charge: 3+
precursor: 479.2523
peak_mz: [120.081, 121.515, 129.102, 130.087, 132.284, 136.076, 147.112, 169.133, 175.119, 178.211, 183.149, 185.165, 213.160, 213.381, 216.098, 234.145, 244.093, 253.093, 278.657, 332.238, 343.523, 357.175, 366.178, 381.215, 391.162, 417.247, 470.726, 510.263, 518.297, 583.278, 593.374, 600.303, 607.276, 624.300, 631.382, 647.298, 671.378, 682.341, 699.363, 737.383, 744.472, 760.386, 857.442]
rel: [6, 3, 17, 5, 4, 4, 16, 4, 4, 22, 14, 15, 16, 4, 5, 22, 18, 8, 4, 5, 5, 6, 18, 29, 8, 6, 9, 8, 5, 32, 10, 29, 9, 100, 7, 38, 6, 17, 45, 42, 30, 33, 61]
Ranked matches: {"DKIENVINEFSK": "confident"}
Modifications: none
Chemical formula: C63H102N16O22
Calculated monoisotopic mass: 1434.7355 Da
Bond coverage: 7 of 11
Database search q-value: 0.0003
Source protein: Uncharacterized protein LOC113501131 (LOC113501131, A0A7E5WC35)
Taxon: Trichoplusia ni
Ion assignments: 624.30 [y5], 699.36 [b6], 737.38 [y6], 583.28 [b5-NH3], 381.22 [y3], 600.30 [b5], 234.15 [y2], 244.09 [internal EN], 682.34 [b6-NH3], 129.10 [y1-H2O], 213.16 [internal VI], 147.11 [y1], 185.17 [internal VI-CO], 607.28 [y5-NH3], 391.16 [internal NEF], 510.26 [y4], 357.18 [internal IEN], 120.08 [immonium F], 671.38 [a6], 216.10 [internal EN-CO], 130.09 [y1-NH3]

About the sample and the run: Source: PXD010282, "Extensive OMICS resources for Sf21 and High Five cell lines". Species in the dataset: Spodoptera frugiperda and Trichoplusia ni. The sample: strain: High Five; material: cells; extract: tryptic peptides, high pH reversed-phase prefractionated; method: MaxQuant Andromeda peak list, HCD FTMS. Protease: trypsin. Note that fragments of known charge are reported as if singly charged.